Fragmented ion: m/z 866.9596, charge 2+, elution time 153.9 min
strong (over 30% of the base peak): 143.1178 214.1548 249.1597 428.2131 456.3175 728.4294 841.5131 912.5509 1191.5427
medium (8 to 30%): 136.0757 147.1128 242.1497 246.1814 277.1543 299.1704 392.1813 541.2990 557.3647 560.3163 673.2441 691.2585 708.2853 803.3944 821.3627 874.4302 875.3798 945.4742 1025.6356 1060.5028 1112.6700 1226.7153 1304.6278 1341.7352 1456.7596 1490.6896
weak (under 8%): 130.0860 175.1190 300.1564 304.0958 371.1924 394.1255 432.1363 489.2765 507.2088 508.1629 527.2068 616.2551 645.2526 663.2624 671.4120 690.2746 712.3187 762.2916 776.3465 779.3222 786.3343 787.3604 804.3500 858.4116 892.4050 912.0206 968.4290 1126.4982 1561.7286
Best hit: IYDDNSLAIGNTPLVK (prob. 99%)
Formula: C77H125N19O26
Precursor mass error: +0.2 ppm
Intensity explained: 60%
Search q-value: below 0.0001
Observed mass: 1731.905 Da
What each peak is: 728.4294 is y_7, 912.5509 is y_9, 841.5131 is y_8, 456.3175 is y_4, 249.1597 is a_2, 1025.6356 is y_10, 136.0757 is immonium Y, 242.1497 is internal-AIG, 1456.7596 is y_14, 1112.6700 is y_11, 277.1543 is b_2, 821.3627 is b_7, 875.3798 is b_8-NH3, 708.2853 is b_6, 392.1813 is b_3, 557.3647 is y_5, 1226.7153 is y_12, 147.1128 is y_1, 246.1814 is y_2, 1341.7352 is y_13, 691.2585 is b_6-NH3, 671.4120 is y_6, 394.1255 is internal-YDD, 690.2746 is b_6-H2O, 507.2088 is b_4, 892.4050 is b_8, 432.1363 is internal-DDNS, 130.0860 is y_1-NH3

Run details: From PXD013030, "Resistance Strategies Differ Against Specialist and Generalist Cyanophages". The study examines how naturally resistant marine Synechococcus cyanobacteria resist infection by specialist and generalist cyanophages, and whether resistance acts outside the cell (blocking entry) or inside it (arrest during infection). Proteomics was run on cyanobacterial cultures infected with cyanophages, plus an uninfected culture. Recorded for this sample: organism: Synechococcus; treatment: cyanophage infection. The protease here was trypsin. Acquired on Q Exactive with HCD.